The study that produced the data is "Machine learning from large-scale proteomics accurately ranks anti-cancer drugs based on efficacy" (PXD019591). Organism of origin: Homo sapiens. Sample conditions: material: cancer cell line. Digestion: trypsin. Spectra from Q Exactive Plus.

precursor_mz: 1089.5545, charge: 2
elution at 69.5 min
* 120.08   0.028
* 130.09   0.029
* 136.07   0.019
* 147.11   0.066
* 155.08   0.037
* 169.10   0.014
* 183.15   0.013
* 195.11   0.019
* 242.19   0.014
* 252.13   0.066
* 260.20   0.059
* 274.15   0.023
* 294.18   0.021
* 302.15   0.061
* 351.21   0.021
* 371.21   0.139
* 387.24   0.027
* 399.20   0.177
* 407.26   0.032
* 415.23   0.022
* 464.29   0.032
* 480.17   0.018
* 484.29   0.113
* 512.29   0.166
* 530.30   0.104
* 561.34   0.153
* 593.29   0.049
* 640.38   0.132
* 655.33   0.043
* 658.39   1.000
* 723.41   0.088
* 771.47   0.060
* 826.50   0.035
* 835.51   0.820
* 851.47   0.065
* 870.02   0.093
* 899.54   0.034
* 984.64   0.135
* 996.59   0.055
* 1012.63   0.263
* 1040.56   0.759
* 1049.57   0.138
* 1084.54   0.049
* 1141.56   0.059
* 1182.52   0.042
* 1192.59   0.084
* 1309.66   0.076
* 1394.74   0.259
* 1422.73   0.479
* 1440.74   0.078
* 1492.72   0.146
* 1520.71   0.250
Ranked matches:
- (-17.03)-QDDS(+79.97)PPRPIIGPALPPGFIK - 0.99
PTMs: cyclisation to pyroglutamate on the N-terminus and phosphorylation on S4
Molecular formula: C98H153N24O30P
Matched intensity: 73%
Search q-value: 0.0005
Source protein: GPALPP motifs-containing protein 1 (GPALPP1, Q8IXQ4)
Position in protein: 102-121
Residues the ladder does not order: Q1-S4, P5-I10, G11-A13
Fragment matches: y1 +K (147.11); y2 +I (260.20); y3 +F (407.26); y4 +G (464.29); y5 +P (561.34); y6 +P (658.39); y7 +L (771.47); y10 +GPA (996.59); y16++ (835.51); b10 (1182.52); b14 (1520.71); y1-NH3 (130.09); y2-H2O (242.19); y17-H3PO4++ (870.02); b10-H3PO4 (1084.54); b11-H3PO4 (1141.56); b13-H3PO4 (1309.66); b13-H3PO4++ (655.33); b14-H3PO4 (1422.73); a14 (1492.72); precursor-H3PO4++ (1040.56); int GP (155.08); int PA (169.10); int PP (195.11); int PPG (252.13); int PGF (302.15); int PPR (351.21); int PPGF (399.20); int PGFI (415.23); int PPGFI (512.29); Imm-F (120.08)